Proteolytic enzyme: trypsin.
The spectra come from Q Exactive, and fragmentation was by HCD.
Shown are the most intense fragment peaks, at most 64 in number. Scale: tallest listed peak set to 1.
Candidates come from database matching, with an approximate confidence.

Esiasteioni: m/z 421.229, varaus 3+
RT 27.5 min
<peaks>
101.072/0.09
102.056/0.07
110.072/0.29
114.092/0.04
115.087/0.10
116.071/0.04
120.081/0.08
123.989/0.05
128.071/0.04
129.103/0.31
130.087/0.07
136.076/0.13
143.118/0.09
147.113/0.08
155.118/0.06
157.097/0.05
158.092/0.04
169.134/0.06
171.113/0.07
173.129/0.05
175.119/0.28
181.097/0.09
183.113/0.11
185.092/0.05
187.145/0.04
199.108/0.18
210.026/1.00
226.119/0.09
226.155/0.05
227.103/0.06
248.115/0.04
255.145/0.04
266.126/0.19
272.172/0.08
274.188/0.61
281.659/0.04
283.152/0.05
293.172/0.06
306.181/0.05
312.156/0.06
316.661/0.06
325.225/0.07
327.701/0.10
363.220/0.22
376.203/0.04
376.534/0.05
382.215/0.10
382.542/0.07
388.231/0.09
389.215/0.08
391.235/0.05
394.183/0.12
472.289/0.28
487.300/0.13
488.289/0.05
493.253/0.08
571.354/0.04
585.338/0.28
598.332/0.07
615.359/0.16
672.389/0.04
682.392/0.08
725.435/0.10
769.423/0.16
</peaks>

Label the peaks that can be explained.
175.12	y1 +R
274.19	y2 +V
389.22	y3 +D
585.34	y5 +PV
293.17	y5^2
769.42	y7 +PS
157.10	b2 +VG
493.25	b5 +AHQ
158.09	y1-NH3
129.10	a2
266.13	int GAH
312.16	int PVD
394.18	int GAHQ
101.07	immonium Q
110.07	immonium H

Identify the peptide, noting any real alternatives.
VGAHQPSPVDVR
Match probability: 0.99

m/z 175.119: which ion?
m/z 175.119 = y1; the last residue (R), charge 1+.

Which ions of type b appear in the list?
b2 and b5.

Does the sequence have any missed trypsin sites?
None present.

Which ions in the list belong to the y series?
y1, y2, y3, y5 and y7.